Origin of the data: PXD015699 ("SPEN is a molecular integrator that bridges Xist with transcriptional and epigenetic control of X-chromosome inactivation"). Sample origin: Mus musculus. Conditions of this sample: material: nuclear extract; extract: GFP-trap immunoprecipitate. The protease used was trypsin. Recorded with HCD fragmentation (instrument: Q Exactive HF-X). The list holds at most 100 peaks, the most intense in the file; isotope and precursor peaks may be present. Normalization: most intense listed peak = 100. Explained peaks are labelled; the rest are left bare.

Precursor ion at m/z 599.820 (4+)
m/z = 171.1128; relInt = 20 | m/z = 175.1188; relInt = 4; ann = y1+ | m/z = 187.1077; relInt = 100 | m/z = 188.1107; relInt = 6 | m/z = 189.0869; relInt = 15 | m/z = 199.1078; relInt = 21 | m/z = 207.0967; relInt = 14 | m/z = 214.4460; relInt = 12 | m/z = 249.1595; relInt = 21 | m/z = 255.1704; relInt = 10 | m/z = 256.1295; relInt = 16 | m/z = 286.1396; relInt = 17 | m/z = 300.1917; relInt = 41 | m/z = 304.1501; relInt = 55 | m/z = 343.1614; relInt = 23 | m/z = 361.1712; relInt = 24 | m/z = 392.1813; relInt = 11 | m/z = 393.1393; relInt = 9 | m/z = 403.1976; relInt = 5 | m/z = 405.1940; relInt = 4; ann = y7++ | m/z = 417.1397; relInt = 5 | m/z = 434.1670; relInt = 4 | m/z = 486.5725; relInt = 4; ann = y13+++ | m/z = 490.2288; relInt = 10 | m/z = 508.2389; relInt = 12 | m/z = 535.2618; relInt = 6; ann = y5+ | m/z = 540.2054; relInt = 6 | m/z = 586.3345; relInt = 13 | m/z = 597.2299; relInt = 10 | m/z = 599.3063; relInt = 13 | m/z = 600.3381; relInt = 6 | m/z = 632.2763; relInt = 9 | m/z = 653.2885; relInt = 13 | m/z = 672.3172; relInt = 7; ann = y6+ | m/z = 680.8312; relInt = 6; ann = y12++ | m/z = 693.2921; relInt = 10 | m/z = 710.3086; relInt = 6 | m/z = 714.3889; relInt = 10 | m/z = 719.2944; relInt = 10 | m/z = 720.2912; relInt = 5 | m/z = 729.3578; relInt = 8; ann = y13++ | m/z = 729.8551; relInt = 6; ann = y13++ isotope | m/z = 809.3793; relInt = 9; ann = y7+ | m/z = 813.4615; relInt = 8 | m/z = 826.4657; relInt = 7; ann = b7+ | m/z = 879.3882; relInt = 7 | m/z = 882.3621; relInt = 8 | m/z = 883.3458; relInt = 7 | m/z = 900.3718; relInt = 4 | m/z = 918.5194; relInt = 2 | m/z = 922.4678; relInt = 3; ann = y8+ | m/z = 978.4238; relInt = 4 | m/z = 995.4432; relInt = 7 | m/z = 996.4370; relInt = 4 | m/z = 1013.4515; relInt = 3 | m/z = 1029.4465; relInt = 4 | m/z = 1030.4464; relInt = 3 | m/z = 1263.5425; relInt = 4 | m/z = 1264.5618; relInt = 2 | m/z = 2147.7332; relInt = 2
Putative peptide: NLELKDLLPYGFAIHHAGMTR
P(correct): 0.90
Mods: none; Molecular formula: C109H170N30O29S; Matched intensity: 9%; Residues the ladder does not order: N1-L7, Y10-A13, A17-T20
Likely interfering peptide: SVLYDNFGPTS (2+), giving b2+ 187.11, y2+ 207.10, b3+ 300.19, y3+ 304.15, y4+ 361.17, y5+ 508.24, y8+ 900.37, y9+ 1013.45